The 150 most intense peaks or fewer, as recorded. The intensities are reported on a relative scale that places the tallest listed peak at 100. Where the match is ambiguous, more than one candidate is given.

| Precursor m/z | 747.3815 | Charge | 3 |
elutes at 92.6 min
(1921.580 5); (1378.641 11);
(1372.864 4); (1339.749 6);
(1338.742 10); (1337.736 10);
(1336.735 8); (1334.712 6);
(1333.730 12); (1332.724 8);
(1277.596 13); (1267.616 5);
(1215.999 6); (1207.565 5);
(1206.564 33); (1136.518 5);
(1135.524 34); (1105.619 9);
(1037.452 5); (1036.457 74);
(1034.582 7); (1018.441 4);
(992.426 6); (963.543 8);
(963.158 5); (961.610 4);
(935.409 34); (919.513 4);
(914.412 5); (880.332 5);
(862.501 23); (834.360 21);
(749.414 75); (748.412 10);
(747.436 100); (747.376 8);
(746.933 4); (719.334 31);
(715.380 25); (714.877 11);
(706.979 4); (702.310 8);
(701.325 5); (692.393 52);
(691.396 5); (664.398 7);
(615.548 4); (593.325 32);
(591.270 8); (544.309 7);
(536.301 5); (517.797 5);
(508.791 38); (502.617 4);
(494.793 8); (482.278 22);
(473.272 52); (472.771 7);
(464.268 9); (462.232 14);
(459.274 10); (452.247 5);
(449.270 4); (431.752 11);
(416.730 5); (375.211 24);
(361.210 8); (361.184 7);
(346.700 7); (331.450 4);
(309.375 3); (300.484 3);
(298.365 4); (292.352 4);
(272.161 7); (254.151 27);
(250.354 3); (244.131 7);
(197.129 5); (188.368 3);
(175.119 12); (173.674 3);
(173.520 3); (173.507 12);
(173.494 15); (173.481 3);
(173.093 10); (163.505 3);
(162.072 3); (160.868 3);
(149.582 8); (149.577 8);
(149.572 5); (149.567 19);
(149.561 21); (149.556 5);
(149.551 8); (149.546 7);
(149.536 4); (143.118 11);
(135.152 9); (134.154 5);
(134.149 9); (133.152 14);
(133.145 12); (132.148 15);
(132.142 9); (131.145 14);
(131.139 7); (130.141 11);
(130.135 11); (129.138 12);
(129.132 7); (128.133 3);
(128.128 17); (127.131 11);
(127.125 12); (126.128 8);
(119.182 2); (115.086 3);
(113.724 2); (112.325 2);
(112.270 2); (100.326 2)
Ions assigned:
mz,ion
175.119,y1
361.184,y3
462.232,y4
591.270,y5
719.334,y6
834.360,y7
935.409,y8
1036.457,y9
1135.524,y10
1206.564,y11
1277.596,y12
1378.641,y13
449.270,b2
536.301,b3
593.325,b4
692.393,b5
749.414,b6
862.501,b7
963.543,b8
1034.582,b9
1105.619,b10
701.325,y6-H2O
702.310,y6-NH3
1018.441,y9-H2O
664.398,a5
173.093,int(TA)
244.131,int(SGV)
254.151,int(GLT-H2O)
272.161,int(GLT)
126.128,reporter ion
127.125,reporter ion
127.131,reporter ion
128.128,reporter ion
128.133,reporter ion
129.132,reporter ion
129.138,reporter ion
130.135,reporter ion
130.141,reporter ion
131.139,reporter ion
131.145,reporter ion
132.142,reporter ion
132.148,reporter ion
133.145,reporter ion
133.152,reporter ion
134.149,reporter ion
134.154,reporter ion
135.152,reporter ion
1037.452,y9 M+1
1136.518,y10 M+1
1207.565,y11 M+1
Ranked matches: {"(tmtpro)-GSSGVGLTAAVTTDQETGER": 0.99}
PTMs: a TMTpro tag on the N-terminus
Elemental formula: C85[13C]7H155N25[15N]2O37
Backbone bonds with an ion: 17 of 19
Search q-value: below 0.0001
From protein: DNA replication licensing factor MCM3 (Mcm3, P25206)
Location: 372-391
Taxon: Mus musculus
Neutral mass: 2239.123 Da
Stretches of unproven order: G1-S2, G18-E19

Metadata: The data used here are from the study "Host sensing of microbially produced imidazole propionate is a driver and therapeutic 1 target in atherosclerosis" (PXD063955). Sampled organism(s): Mus musculus. Enzymatic digestion was performed using trypsin. Instrument used: Orbitrap Fusion. Fragmentation used: HCD.